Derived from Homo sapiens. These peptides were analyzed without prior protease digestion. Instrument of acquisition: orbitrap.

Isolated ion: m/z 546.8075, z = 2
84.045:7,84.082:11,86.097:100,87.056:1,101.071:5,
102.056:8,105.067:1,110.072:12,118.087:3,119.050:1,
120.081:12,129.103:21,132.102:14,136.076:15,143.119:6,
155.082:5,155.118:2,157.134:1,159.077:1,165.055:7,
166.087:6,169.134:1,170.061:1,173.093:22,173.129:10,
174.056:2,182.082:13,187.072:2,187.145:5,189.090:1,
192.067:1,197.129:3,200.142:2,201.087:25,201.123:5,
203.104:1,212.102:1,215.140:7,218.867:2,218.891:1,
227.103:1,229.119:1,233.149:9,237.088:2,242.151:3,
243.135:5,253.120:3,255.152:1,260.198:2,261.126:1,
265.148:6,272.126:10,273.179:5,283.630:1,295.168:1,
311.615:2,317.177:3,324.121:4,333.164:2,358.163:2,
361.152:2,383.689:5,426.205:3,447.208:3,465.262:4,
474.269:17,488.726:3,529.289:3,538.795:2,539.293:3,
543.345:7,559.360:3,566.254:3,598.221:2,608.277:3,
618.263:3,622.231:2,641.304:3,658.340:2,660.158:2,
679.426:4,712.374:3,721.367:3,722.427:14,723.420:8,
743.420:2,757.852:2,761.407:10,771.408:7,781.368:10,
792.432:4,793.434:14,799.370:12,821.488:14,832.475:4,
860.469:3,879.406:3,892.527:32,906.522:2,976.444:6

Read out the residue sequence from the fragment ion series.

With a charge of 2+, the precursor at m/z 546.8075 amounts to 1091.600 Da as a neutral molecule.

y ions in order from the C-terminus, measured from water plus a proton (19.018):
y1 132.102: +113.084 = L/I
y2 233.149: +101.047 = T
y? 559.360: +326.211 = unidentified residues
y? 722.427: +163.067 = Y
y? 821.488: +99.061 = V
y? 892.527: +71.039 = A
MH+ minus the last y ion: 200.08 = a mass that would fit A + E, or C + P

The b ladder begins at 1.007 (a proton) and is read from the N-terminus:
b2 201.087: +200.080 = a mass that would fit A + E, or C + P
b3 272.126: +71.039 = A
b? 761.407: +489.281 = unidentified residues
b? 860.469: +99.062 = V
Interval from the last b ion to the full peptide (MH+ less H2O): 214.13 = a mass that would fit L/I + T

Given the precursor mass, the b ion at 761.407 and the y ion at 559.360 break bonds that are 227.15 apart: a mass that would fit A + R, or K + V

Partial sequence: [200.080 Da]AVY[227.15 Da]VTL. Read L as L or I.

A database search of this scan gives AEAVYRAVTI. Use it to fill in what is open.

200.080: AE, 200.080 by calculation
227.15: RA, 227.138 by calculation
Total: 1091.598 Da calculated, 1091.600 Da from the precursor.

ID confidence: 99%
Ion assignments:
132.102 y1
233.149 y2
559.360 y5
722.427 y6
821.488 y7
892.527 y8
201.087 b2
272.126 b3
761.407 b7
860.469 b8
215.140 y2-H2O
173.093 a2
832.475 a8
173.129 internal VT-CO
201.123 internal VT
84.045 immonium E-H2O
86.097 immonium L/I
102.056 immonium E
136.076 immonium Y